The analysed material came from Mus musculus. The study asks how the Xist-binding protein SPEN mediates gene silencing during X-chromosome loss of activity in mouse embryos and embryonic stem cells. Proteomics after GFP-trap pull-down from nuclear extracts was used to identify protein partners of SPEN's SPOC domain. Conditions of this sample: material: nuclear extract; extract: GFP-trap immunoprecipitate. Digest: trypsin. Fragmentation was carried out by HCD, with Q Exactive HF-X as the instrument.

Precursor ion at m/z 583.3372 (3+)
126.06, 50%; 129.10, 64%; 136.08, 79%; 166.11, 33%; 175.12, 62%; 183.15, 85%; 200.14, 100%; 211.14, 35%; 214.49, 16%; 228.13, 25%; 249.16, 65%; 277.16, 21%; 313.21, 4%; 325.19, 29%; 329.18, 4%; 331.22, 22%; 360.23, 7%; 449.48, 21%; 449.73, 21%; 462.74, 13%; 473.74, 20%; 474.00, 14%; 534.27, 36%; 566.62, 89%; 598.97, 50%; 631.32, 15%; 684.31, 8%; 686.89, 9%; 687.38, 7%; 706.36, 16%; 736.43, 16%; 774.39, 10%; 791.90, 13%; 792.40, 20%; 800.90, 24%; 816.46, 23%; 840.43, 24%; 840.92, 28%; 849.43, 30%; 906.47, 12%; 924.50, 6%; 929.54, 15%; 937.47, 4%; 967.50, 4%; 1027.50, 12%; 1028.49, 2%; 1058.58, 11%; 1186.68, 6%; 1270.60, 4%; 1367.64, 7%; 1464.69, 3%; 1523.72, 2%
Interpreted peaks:
360.23	y3 +VNK
816.46	y8
929.54	y9 +I
1058.58	y10 +E
1186.68	y11 +K
686.89	y13^2+ +SV
736.43	y14^2+ +V
277.16	b2 +LY
129.10	y1-18
249.16	a2
136.08	imm(Y)
Call: LYVSVKEIGGLTQVNK (confidence 0.90)
Modified residues: none
Formula: C79H134N20O24
Matched intensity: 24%
Cleavages seen: 7 of 15
Organism: Mus musculus
Residues the ladder does not order: L1-Y2, S4-V5, G9-Q13, V14-K16